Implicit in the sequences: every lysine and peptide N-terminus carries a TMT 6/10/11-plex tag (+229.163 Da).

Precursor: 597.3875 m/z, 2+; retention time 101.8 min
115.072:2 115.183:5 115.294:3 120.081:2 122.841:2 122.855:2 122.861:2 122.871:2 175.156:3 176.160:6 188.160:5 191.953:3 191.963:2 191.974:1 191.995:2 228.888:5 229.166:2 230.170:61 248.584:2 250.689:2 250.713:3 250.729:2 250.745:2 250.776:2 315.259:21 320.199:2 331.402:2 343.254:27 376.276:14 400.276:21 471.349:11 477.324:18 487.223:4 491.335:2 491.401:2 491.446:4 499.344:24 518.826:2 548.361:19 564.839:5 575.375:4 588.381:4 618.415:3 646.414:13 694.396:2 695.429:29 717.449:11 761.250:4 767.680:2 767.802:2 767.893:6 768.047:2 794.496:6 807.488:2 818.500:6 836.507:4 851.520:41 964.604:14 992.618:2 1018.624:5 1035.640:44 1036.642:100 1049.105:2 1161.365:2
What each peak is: 120.08 = immonium F; 230.17 = tag ion; 315.26 = a1; 343.25 = b1; 376.28 = y1; 400.28 = b2; 471.35 = a3; 477.32 = y2; 499.34 = b3; 548.36 = y3; 588.38 = parent-H2O++; 618.42 = a4; 646.41 = b4; 695.43 = y4; 717.45 = b5; 794.50 = y5; 818.50 = b6; 851.52 = y6
Possible identities: {"IGVFATK": "firm"}
PTMs: only the fixed ones
Chemical formula: C51[13C]8H98N10[15N]2O13
Calculated mass: 1192.7585 Da
Precursor mass error: +1.6 ppm
Matched intensity: 54%
Cleavages seen: 6 of 6
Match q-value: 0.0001
Observed mass: 1192.760 Da

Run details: The sample was sourced from Lacticaseibacillus rhamnosus. The sample: strain: BS-Pro-8 (KCTC 15876BP); material: bacterial vesicles (extracellular vesicles and cell-derived vesicles, pooled); method: TMT 6-plex, nano-LC C18, Orbitrap Exploris 480; tmt channels: extracellular vesicles and cell-derived vesicles. The proteins underwent trypsin digestion. The fragmentation method was HCD.